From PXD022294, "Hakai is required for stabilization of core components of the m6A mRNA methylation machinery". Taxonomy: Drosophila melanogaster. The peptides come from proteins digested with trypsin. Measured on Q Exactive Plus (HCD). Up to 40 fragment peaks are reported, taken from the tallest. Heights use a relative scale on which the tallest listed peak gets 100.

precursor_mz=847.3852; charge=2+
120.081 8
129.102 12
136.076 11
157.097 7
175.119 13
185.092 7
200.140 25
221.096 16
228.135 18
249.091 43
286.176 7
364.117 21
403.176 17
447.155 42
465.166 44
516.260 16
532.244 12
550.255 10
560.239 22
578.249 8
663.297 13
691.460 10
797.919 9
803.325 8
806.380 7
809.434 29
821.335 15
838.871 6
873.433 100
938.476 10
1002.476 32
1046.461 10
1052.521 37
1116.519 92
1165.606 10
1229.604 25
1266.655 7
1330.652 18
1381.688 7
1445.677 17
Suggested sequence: M(+15.99)TDTINEPIM(+15.99)LC(+125.05)R [firm, 99%]
Mods: oxidation on M1, oxidation on M10 and N-ethylmaleimide on C12
Error: +2.2 ppm
Protein match: Asparagine--tRNA ligase, cytoplasmic (AsnRS, Q9V434)
Neutral mass: 1692.756 Da
Peak identities:
175.119 → y1+
185.092 → b2-CH4SO+
200.140 → int. IN-CO
221.096 → a2+
228.135 → int. IN
249.091 → b2+
364.117 → b3+
403.176 → y2+
447.155 → b4-H2O+
465.166 → b4+
516.260 → y3+
550.255 → y8-NH3++
560.239 → b5-H2O+
578.249 → b5+
663.297 → y4+
803.325 → b7-H2O+
809.434 → y6-CH4SO+
821.335 → b7+
838.871 → precursor-NH3++
873.433 → y6+
938.476 → y7-CH4SO+
1002.476 → y7+
1052.521 → y8-CH4SO+
1116.519 → y8+
1165.606 → y9-CH4SO+
1229.604 → y9+
1266.655 → y10-CH4SO+
1330.652 → y10+
1381.688 → y11-CH4SO+
1445.677 → y11+